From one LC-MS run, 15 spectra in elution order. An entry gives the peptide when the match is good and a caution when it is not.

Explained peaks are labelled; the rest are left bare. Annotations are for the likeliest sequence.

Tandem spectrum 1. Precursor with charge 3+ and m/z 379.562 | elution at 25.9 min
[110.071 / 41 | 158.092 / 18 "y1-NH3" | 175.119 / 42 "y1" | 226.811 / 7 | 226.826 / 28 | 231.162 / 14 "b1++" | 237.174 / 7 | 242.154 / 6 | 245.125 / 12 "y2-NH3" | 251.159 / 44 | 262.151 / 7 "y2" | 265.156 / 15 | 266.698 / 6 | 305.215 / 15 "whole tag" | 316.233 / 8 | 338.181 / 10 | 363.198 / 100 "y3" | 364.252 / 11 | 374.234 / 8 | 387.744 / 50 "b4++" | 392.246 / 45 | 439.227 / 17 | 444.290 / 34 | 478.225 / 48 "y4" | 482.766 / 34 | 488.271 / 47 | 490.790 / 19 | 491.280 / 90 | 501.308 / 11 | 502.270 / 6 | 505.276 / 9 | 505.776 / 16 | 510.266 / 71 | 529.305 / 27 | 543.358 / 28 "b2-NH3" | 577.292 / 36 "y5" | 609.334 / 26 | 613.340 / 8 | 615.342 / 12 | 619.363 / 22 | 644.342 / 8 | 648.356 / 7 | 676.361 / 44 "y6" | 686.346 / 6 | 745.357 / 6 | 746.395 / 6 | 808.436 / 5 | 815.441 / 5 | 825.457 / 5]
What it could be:
1. (tmtpro)-RVVDTSR	99%
Elemental formula: C41[13C]7H86N14[15N]2O15 | Share of listed intensity explained: 36% | Cleavages seen: 6 of 6 | Neutral mass: 1135.664 Da

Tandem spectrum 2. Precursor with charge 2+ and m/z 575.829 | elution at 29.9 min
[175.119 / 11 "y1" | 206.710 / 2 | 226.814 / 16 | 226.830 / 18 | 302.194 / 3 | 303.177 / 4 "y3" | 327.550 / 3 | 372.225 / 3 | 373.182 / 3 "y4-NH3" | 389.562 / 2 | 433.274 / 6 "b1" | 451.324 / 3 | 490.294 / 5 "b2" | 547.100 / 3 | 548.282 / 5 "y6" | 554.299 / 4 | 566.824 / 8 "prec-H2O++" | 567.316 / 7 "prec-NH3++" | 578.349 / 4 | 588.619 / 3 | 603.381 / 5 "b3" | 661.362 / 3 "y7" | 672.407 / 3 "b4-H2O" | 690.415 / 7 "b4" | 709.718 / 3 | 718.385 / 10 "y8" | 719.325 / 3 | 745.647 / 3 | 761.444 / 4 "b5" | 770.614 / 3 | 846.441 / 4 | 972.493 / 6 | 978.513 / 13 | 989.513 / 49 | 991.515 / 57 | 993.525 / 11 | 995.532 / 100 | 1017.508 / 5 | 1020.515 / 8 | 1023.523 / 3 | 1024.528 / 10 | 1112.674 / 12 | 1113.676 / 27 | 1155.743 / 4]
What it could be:
1. (tmtpro)-QGISASGAR	50%
2. (tmtpro)-QGLSASGAR	50%
Mass alone cannot separate the I and L versions.
Neutral mass: 1149.643 Da

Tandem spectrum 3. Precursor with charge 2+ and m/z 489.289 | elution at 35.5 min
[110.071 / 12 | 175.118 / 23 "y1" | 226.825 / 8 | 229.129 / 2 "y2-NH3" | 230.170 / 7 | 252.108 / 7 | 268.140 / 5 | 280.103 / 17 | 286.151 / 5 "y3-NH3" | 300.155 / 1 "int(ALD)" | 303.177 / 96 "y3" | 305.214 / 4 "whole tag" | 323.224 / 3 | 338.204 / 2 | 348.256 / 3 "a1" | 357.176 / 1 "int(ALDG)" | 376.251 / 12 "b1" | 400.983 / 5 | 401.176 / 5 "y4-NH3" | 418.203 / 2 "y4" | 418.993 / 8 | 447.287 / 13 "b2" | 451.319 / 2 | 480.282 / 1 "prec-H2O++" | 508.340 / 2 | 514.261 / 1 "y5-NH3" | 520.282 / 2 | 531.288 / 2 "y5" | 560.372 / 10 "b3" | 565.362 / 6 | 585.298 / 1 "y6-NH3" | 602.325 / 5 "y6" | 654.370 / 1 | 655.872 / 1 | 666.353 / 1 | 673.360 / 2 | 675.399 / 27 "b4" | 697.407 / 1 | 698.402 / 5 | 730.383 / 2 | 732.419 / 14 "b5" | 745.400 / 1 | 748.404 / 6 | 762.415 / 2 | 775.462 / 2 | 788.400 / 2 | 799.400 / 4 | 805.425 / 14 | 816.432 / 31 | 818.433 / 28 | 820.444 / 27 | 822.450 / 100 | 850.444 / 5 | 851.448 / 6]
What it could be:
1. (tmtpro)-AALDGAR	90%
Elemental formula: C35[13C]7H73N11[15N]2O13 | Share of listed intensity explained: 41% | Cleavages seen: 6 of 6 | Neutral mass: 976.563 Da

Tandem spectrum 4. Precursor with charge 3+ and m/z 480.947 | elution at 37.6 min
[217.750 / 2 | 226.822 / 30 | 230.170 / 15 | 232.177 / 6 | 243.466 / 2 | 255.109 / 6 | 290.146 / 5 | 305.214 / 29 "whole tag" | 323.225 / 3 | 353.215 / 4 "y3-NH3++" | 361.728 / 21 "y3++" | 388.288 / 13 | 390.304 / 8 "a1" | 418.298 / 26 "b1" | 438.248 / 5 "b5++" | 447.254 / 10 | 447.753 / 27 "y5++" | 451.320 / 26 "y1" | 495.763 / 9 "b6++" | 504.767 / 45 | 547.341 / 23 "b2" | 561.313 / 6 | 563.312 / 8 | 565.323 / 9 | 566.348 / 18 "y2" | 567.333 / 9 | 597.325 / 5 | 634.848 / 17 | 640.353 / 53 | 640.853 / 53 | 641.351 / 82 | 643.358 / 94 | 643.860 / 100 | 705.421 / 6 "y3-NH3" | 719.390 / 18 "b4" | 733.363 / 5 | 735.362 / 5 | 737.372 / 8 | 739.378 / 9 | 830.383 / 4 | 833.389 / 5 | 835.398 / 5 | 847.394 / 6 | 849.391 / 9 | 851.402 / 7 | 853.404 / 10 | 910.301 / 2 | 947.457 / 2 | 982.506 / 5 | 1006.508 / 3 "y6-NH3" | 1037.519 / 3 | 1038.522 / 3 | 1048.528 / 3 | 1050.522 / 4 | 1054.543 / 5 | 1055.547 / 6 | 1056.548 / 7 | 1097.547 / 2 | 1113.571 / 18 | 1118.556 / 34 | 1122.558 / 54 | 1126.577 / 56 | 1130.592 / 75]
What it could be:
1. (tmtpro)-LEGDRDK(tmtpro)	75%
Neutral mass: 1439.819 Da

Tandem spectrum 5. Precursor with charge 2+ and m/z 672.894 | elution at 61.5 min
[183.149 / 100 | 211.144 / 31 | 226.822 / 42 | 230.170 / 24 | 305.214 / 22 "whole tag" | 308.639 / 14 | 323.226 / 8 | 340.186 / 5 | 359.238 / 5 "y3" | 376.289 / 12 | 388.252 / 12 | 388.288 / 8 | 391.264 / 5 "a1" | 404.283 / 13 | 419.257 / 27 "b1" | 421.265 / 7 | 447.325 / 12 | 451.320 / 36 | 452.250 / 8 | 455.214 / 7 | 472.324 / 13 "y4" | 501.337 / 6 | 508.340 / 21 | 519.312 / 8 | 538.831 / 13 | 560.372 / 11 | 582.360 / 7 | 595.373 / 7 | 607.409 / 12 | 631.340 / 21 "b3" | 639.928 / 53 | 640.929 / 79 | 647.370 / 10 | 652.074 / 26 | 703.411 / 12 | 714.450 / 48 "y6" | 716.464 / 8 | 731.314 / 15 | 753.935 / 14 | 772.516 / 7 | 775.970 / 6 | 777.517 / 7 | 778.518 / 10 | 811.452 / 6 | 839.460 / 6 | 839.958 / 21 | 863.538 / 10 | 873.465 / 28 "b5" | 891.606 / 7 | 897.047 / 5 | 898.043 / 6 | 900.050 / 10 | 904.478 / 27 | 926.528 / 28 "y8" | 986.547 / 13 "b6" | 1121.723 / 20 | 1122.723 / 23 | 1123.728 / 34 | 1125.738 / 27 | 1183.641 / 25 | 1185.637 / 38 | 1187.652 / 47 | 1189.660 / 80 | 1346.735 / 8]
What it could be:
1. (tmtpro)-NPDIEIIAR	45%
Neutral mass: 1343.773 Da

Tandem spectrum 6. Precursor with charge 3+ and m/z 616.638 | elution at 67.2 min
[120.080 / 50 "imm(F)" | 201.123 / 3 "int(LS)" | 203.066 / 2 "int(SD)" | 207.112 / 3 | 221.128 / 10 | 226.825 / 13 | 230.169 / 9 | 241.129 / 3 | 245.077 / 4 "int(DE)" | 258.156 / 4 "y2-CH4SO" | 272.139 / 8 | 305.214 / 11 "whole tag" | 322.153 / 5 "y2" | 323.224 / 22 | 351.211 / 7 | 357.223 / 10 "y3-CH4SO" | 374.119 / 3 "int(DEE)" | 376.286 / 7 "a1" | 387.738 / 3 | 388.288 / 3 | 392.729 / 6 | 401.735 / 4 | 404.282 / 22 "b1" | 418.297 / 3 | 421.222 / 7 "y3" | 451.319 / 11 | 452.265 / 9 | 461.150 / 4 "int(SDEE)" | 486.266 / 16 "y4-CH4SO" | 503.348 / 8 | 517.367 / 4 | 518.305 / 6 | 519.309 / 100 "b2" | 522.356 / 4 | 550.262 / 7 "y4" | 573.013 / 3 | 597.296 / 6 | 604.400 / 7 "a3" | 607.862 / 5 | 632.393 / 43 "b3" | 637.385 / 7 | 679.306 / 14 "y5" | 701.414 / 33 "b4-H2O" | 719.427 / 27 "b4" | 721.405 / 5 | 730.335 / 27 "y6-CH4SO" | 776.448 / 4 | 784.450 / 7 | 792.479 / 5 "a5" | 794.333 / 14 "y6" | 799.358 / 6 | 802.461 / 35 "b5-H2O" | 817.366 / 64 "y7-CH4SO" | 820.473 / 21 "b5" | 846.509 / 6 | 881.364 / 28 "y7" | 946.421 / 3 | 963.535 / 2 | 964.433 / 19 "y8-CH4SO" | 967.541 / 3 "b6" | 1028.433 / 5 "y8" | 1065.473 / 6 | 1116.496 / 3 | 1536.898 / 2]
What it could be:
1. (tmtpro)-VDLSTFSDEEVM(ox)R	99%
Elemental formula: C72[13C]7H127N17[15N]2O29S | Share of listed intensity explained: 75% | Cleavages seen: 11 of 12 | Neutral mass: 1846.892 Da

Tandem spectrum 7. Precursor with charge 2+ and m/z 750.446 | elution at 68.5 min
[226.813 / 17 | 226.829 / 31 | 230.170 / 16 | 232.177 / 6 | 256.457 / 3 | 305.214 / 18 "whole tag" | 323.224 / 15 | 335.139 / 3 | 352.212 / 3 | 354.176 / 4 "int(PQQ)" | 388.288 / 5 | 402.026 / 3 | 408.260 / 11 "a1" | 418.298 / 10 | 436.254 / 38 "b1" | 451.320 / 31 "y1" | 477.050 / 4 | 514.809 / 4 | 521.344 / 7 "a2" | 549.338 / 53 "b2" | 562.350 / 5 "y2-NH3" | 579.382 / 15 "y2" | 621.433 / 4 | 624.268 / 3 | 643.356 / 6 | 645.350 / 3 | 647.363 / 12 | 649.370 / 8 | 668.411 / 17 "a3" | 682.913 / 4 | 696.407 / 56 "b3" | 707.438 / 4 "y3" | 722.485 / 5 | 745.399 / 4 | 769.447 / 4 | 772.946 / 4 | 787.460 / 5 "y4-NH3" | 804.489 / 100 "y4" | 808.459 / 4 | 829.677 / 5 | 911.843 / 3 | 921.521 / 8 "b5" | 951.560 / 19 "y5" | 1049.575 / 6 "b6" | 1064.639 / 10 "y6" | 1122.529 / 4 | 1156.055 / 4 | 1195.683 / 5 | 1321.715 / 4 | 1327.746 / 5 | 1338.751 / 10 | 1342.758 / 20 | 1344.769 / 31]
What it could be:
1. (tmtpro)-MLFPQQK(tmtpro)	95%
Elemental formula: C57[13C]14H116N12[15N]4O16S | Share of listed intensity explained: 60% | Cleavages seen: 6 of 6 | Neutral mass: 1498.877 Da

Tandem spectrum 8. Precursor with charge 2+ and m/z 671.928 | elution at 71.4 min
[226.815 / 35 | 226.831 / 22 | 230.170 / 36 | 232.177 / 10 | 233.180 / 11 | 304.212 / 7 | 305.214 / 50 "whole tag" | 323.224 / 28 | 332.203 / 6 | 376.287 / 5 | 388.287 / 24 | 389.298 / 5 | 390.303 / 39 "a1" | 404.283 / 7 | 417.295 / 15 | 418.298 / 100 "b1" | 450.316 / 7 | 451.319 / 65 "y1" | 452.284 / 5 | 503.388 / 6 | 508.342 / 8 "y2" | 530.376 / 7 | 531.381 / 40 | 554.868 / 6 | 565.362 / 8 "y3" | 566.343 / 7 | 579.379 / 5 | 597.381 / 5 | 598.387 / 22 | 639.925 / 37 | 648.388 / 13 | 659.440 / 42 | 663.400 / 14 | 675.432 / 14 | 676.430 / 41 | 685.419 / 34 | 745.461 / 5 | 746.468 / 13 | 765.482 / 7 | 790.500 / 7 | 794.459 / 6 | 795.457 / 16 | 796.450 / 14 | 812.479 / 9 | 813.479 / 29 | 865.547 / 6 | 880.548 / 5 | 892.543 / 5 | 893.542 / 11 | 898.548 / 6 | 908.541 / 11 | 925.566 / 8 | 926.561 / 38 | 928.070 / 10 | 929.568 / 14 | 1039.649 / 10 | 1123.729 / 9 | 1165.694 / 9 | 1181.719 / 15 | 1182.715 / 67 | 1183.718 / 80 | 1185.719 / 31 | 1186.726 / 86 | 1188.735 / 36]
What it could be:
1. (tmtpro)-LRGFGGK(tmtpro)	50%
Neutral mass: 1341.841 Da

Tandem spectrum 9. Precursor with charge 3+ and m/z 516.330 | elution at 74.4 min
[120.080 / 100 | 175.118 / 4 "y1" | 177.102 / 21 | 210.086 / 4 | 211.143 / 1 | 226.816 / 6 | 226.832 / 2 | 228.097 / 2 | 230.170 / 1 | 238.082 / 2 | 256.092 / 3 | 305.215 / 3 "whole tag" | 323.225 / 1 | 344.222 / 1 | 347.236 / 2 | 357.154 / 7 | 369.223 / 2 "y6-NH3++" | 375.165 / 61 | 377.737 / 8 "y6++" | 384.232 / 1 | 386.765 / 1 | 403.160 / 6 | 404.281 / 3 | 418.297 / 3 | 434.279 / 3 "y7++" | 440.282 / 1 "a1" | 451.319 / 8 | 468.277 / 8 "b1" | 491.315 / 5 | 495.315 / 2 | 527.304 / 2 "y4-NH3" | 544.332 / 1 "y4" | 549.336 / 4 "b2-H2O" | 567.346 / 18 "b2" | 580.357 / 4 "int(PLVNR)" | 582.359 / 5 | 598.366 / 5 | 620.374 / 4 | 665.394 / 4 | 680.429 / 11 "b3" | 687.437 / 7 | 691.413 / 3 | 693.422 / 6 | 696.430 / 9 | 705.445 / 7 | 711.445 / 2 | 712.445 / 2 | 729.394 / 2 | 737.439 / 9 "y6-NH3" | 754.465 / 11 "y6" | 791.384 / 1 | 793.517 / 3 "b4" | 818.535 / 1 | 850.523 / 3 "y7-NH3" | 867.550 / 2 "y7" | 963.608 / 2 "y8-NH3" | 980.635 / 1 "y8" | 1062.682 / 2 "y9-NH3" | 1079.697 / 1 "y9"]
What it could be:
1. (tmtpro)-YVILPLVNRR	90%
Elemental formula: C66[13C]7H124N18[15N]2O16 | Share of listed intensity explained: 26% | Cleavages seen: 6 of 9 | Neutral mass: 1545.968 Da

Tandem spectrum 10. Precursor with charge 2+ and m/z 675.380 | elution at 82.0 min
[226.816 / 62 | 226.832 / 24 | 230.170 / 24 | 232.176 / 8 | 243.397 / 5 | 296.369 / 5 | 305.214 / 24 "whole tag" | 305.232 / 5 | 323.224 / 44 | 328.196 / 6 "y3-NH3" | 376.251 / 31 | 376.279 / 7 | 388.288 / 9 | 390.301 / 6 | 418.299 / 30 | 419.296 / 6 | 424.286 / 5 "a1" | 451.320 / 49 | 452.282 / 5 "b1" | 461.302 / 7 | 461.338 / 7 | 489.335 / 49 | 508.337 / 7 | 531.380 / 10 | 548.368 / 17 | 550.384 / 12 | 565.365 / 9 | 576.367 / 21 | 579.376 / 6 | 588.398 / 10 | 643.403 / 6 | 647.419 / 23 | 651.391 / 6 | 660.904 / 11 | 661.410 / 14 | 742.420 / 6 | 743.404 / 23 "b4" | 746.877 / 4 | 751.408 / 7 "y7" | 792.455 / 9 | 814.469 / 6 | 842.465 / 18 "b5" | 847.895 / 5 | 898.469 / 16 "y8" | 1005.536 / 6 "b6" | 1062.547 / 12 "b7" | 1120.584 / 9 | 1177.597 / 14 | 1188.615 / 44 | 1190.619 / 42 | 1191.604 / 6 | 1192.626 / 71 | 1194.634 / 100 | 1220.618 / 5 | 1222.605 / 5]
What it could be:
1. (tmtpro)-FFSGVYGLR	90%
Elemental formula: C59[13C]7H97N13[15N]2O15 | Share of listed intensity explained: 12% | Cleavages seen: 6 of 8 | Neutral mass: 1348.745 Da

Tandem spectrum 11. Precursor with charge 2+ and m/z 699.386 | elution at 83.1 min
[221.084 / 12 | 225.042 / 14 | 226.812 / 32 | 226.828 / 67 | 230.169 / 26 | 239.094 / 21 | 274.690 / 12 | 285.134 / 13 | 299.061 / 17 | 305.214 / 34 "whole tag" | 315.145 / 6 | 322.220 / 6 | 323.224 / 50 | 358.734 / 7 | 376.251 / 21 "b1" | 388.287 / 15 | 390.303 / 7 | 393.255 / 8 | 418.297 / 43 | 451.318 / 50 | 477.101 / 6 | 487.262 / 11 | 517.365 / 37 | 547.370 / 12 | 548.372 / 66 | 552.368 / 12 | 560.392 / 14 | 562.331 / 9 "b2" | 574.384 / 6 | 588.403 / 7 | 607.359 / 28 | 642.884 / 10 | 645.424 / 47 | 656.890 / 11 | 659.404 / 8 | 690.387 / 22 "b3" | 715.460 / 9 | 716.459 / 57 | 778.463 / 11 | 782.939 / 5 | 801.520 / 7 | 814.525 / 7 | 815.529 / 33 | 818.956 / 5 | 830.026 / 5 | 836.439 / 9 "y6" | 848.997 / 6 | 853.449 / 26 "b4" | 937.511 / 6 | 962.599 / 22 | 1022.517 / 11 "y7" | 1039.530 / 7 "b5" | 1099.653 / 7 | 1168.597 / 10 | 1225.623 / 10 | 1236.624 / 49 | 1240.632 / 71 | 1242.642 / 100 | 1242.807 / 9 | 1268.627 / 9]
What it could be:
1. (tmtpro)-AWQYWLAR	70%
Neutral mass: 1396.757 Da

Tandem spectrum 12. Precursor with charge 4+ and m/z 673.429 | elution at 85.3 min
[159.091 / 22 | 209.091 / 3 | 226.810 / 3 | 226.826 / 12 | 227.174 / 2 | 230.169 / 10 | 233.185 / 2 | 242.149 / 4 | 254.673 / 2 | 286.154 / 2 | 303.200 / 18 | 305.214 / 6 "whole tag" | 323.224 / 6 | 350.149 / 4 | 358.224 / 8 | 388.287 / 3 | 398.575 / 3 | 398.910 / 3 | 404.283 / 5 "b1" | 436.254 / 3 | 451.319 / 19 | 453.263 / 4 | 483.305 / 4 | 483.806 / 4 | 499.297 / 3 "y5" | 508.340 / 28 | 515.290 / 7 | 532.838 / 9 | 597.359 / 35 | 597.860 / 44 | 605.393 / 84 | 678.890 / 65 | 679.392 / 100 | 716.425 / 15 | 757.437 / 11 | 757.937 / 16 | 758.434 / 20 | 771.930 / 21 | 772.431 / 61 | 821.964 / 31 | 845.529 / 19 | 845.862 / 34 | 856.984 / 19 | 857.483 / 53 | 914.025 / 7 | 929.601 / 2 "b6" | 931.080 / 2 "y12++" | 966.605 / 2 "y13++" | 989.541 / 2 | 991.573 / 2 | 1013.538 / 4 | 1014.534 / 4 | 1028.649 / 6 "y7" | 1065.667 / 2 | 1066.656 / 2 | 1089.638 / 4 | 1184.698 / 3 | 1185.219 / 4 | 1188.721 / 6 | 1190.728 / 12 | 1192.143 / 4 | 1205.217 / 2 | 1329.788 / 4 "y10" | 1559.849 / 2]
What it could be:
1. (tmtpro)-VIEIAVK(tmtpro)GMLPK(tmtpro)GPLGR	65%
Neutral mass: 2689.687 Da

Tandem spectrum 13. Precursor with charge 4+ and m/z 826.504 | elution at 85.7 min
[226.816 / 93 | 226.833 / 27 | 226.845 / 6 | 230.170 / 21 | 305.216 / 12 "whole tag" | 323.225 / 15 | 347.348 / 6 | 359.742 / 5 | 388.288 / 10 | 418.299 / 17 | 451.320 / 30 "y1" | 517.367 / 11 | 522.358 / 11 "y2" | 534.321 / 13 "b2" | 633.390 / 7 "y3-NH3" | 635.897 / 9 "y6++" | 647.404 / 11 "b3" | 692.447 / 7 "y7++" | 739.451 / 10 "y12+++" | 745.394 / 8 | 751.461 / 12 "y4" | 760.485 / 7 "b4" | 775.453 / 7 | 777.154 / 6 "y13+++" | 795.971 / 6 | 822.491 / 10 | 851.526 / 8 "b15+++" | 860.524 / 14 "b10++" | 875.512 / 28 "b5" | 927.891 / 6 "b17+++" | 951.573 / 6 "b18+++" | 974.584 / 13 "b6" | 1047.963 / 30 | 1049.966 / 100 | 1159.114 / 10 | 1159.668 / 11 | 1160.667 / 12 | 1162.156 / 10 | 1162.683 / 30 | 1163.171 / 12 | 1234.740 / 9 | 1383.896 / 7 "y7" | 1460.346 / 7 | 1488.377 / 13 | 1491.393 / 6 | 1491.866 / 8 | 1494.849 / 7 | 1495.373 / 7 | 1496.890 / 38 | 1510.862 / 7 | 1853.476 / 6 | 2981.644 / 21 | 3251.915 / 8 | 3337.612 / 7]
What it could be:
1. (tmtpro)-TQLIDVIAEK(tmtpro)AELSK(tmtpro)TQAK(tmtpro)	98%
Elemental formula: C123[13C]28H260N28[15N]8O43 | Share of listed intensity explained: 27% | Cleavages seen: 12 of 18 | Neutral mass: 3301.987 Da

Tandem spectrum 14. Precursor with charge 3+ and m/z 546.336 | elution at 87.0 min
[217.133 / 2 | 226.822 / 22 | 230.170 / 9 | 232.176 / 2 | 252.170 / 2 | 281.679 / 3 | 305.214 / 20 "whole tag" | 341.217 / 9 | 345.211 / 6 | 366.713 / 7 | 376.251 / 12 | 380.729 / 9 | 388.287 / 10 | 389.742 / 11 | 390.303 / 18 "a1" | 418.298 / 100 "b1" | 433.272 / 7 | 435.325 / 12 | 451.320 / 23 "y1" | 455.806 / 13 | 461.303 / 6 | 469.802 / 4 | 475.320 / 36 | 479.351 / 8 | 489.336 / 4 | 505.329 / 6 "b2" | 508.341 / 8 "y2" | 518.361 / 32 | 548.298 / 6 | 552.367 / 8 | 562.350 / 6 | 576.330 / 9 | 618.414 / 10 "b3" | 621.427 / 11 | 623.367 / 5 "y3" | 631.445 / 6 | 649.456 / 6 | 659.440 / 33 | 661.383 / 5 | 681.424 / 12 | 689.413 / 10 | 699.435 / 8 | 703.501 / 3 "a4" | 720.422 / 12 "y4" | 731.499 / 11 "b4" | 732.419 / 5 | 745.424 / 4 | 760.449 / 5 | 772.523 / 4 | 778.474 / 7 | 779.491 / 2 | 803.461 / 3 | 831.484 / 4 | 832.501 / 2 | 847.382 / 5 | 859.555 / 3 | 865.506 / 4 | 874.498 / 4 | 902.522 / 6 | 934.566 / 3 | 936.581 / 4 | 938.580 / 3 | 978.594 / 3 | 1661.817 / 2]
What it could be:
1. (tmtpro)-LSLLWPDGK(tmtpro)	98%
Elemental formula: C65[13C]14H127N13[15N]4O19 | Share of listed intensity explained: 34% | Cleavages seen: 8 of 8 | Neutral mass: 1635.986 Da

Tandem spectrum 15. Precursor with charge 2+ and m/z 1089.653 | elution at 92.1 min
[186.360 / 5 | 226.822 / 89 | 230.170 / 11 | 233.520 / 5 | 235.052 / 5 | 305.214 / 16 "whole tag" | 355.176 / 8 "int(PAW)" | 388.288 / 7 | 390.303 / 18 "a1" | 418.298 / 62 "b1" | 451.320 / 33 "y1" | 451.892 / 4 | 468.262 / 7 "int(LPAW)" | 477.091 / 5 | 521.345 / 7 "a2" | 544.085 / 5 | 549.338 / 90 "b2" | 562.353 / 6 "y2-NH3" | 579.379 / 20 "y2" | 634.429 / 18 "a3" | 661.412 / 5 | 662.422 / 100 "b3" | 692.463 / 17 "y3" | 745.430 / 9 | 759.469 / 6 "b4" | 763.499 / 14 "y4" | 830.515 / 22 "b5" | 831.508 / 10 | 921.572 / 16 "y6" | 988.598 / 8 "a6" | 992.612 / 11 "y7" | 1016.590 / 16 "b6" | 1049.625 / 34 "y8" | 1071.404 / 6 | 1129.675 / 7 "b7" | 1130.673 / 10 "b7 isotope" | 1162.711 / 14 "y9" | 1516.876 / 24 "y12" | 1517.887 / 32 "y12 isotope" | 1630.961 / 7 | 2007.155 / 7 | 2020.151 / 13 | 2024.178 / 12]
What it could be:
1. (tmtpro)-LMLPAWLGAGTALQK(tmtpro)	99%
Elemental formula: C89[13C]14H170N20[15N]4O24S | Share of listed intensity explained: 75% | Cleavages seen: 13 of 14 | Neutral mass: 2177.291 Da

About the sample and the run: Cleaved with trypsin. MS/MS acquired on Orbitrap Fusion Lumos.